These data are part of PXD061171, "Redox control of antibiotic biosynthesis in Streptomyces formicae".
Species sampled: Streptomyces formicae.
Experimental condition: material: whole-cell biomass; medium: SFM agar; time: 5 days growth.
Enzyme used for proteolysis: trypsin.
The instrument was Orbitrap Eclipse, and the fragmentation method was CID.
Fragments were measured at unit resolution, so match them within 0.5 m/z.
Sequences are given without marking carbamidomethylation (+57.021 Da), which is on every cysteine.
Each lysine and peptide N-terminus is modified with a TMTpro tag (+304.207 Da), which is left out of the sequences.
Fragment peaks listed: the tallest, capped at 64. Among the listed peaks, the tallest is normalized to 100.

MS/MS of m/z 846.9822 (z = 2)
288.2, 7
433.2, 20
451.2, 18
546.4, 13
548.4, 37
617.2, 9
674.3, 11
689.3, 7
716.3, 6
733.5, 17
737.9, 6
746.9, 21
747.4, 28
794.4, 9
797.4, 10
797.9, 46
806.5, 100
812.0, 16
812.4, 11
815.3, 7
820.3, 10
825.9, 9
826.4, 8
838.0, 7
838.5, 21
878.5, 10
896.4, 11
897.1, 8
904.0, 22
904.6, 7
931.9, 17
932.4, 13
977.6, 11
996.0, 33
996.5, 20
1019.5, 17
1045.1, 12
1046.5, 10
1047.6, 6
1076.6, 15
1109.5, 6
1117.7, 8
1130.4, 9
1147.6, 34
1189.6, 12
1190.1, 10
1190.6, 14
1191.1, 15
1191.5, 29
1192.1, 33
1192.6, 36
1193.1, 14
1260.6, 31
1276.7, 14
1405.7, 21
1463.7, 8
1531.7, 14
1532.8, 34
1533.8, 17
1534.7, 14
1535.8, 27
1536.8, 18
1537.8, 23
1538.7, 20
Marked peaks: y2 +LR = 288.2; y5 +AEE = 617.2; y6 +V = 716.3; y7 +V = 815.3; y9 +GF = 1019.5; y10 +Q = 1147.6; y11 +I = 1260.6; b1 +Q = 433.2; b3 +IQ = 674.3; b5 +GF = 878.5; b6 +V = 977.6; b7 +V = 1076.6; b9 +AE = 1276.7; b10 +E = 1405.7; y7-H2O = 797.4; b2 or y4 = 546.4; parent-H2O 2+ = 838.0
Assignment: QIQGFVVAEELR, probability 99%
Modified residues: only the fixed ones; Precursor error: -1.9 ppm; Bonds covered: 8 of 11; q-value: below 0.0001; Stretches of unproven order: G4-F5, A8-E9, L11-R12